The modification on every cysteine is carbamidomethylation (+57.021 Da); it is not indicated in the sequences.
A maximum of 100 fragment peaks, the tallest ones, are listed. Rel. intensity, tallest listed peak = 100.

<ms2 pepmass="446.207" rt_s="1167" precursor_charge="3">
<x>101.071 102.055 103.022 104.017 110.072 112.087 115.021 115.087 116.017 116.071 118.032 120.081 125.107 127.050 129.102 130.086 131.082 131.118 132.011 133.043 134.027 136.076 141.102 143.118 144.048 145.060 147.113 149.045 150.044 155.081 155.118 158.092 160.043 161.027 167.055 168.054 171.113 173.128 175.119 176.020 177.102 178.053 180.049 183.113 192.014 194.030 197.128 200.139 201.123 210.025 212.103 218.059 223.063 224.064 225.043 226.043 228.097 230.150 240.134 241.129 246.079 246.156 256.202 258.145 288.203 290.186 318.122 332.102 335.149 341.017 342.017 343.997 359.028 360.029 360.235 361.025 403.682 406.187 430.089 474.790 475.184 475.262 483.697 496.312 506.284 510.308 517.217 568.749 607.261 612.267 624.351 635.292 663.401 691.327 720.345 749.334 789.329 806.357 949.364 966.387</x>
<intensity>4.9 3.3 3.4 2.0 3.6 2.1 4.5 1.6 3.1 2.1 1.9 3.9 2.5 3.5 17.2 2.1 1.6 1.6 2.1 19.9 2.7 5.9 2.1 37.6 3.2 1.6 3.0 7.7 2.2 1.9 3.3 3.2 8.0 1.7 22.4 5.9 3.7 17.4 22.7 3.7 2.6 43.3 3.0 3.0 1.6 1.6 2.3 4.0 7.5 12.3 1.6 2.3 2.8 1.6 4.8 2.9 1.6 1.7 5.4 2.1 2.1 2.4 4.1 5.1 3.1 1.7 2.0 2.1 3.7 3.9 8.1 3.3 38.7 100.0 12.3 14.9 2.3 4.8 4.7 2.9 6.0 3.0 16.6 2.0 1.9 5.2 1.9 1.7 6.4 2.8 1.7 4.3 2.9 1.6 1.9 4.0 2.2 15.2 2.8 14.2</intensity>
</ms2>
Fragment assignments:
  175.119 y(1)
  360.235 y(3)
  475.262 y(4)
  635.292 y(5)
  749.334 y(6)
  806.357 y(7)
  403.682 y(7)^2+
  966.387 y(8)
  483.697 y(8)^2+
  568.749 y(10)^2+
  612.267 y(11)^2+
  201.123 b(2)
  258.145 b(3)
  158.092 y(1)-NH3
  789.329 y(7)-NH3
  949.364 y(8)-NH3
  475.184 y(8)-NH3^2+
  183.113 b(2)-H2O
  240.134 b(3)-H2O
  173.128 a(2)
  230.150 a(3)
  332.102 internal-CGN
  112.087 imm R-NH3
  133.043 imm C(cam)
Call: LSGICGNCDGKR
Certainty: 99%
Competing matches: nothing close
Modifications: only the fixed ones
Formula: C51H89N19O19S2
Matched intensity: 26%
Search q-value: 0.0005
Observed mass: 1335.599 Da

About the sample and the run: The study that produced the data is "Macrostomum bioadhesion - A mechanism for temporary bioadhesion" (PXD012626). The analysed material came from Macrostomum lignano. Conditions of this sample: strain: DV1; material: adhesive footprints. The peptides result from digestion with trypsin. Fragmentation by HCD; spectra measured on Q Exactive.